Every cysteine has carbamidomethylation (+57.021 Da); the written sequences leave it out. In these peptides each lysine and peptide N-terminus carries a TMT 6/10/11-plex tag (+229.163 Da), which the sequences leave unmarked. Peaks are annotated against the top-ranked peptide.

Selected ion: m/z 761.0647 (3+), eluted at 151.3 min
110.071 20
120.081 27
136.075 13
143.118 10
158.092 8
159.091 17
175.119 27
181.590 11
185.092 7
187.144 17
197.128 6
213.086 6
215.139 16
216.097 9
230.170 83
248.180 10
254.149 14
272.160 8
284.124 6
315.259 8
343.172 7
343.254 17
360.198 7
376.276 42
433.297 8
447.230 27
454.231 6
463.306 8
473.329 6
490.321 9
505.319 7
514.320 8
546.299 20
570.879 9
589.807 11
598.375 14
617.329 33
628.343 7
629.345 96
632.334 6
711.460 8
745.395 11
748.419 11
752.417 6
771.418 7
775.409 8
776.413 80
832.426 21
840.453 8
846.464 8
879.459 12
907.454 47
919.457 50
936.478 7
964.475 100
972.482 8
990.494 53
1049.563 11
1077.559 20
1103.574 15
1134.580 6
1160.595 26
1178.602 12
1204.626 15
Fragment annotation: y1 (175.119), y3 (360.198), y4 (447.230), y5 (546.299), y7 (745.395), y8 (832.426), y9 (919.457), y10 (990.494), y11 (1103.574), y12 (1204.626), b1 (343.254), b3 (514.320), b4 (629.345), b5 (776.413), b6 (907.454), b7 (964.475), b8 (1077.559), b9 (1178.602), y1-NH3 (158.092), y3-NH3 (343.172), y10-H2O (972.482), b9-H2O (1160.595), a1 (315.259), a5 (748.419), a6 (879.459), a7 (936.478), a8 (1049.563), int IT-CO (187.144), int IT-H2O (197.128), int IT (215.139), int SQ (216.097), int GIT-H2O (254.149), int GIT (272.160), Imm-F (120.081), whole tag (230.170)
Best candidate: LGNDFMGITLASSQAVSNAR (prob. 99%)
Modifications: only the fixed ones
Chemical formula: C94[13C]4H162N27[15N]O32S
Precursor error: -0.5 ppm
Backbone bonds with an ion: 16 of 19
Precursor neutral mass: 2280.172 Da

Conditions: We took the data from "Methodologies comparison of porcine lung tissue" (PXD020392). The sample derives from Sus scrofa domesticus. Conditions of this sample: material: lung tissue; tmt mix: control and hydrogen sulfide inhalation lung samples; fraction: fraction 4. The digesting enzyme was trypsin. Mass spectrometer: Orbitrap Fusion Lumos. Fragmentation method: HCD.